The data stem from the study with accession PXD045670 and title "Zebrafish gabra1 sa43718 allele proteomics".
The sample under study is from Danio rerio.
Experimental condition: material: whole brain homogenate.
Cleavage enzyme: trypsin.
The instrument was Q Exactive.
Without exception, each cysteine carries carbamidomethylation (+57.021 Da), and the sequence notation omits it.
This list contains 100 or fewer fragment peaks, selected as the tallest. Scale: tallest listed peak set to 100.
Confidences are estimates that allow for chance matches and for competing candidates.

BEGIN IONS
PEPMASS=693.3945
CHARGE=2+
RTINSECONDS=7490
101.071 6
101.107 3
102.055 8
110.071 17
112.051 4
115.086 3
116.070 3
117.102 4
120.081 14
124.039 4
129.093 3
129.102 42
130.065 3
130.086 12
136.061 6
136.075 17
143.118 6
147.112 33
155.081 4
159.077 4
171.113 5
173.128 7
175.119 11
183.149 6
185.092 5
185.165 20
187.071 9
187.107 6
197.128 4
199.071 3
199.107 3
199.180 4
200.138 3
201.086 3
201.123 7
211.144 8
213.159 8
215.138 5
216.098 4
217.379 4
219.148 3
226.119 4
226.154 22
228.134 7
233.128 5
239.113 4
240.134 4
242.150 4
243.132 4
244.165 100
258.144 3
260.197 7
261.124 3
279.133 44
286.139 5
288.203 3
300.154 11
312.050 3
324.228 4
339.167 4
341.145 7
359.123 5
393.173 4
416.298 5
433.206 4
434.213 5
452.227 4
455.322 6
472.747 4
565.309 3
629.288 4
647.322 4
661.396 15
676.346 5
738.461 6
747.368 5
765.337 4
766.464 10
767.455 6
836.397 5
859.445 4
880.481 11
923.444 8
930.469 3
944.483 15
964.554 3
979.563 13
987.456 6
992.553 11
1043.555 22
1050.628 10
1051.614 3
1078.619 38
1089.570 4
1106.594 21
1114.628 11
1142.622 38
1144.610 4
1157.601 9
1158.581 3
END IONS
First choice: IVM[Oxidation]ELRADVVPK (90%)
Elemental formula: C61H108N16O18S | Theoretical neutral mass: 1384.7748 Da | Cleavages seen: 5 of 11 | Taxon: Danio rerio | Observed mass: 1384.774 Da | Order not shown by the fragments: I1-V2, M3-D8
Ions assigned: {"147.112": "y1 +K", "244.165": "y2 +P", "213.159": "b2 +IV", "944.483": "b8", "472.747": "b8^2", "1043.555": "b9 +V", "1142.622": "b10 +V", "129.102": "y1-H2O", "130.086": "y1-NH3", "226.154": "y2-H2O", "880.481": "b8-CH4SO", "1078.619": "b10-CH4SO", "185.165": "a2", "1114.628": "a10", "661.396": "precursor-CH4SO^2", "286.139": "internal ADV", "101.107": "immonium K", "102.055": "immonium E"}